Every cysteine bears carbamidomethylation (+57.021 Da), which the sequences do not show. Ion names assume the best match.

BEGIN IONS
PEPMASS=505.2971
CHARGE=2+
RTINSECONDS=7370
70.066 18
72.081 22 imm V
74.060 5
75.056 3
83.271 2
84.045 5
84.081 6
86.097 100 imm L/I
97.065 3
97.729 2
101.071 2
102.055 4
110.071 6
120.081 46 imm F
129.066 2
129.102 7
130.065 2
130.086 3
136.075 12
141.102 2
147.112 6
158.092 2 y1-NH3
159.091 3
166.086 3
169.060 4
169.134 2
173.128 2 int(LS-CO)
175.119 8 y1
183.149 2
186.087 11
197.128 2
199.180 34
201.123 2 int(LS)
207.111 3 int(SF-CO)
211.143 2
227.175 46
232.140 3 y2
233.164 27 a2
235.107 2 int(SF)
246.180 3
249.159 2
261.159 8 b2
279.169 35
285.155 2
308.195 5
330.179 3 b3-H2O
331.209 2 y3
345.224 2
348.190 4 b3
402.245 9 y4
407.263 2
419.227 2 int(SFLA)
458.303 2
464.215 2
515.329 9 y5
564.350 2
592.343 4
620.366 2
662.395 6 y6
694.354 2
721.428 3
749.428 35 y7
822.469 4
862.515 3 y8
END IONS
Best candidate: FLSFLAVGR
Probability correct: 99%
Theoretical neutral mass: 1008.5757 Da
Precursor error: +4.0 ppm
Cleavages seen: 8 of 8
Residues the ladder does not order: none

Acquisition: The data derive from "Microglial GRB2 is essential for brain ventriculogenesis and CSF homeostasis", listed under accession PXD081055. Sample source (organism): Mus musculus. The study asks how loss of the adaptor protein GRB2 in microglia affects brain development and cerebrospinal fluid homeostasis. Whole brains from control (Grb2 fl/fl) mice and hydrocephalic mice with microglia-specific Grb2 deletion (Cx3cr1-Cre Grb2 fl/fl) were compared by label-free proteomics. Recorded for this sample: material: whole brain; genotype: wild type (Grb2 fl/fl control). The digest was prepared with trypsin. Spectra were recorded on Q Exactive Plus using HCD fragmentation.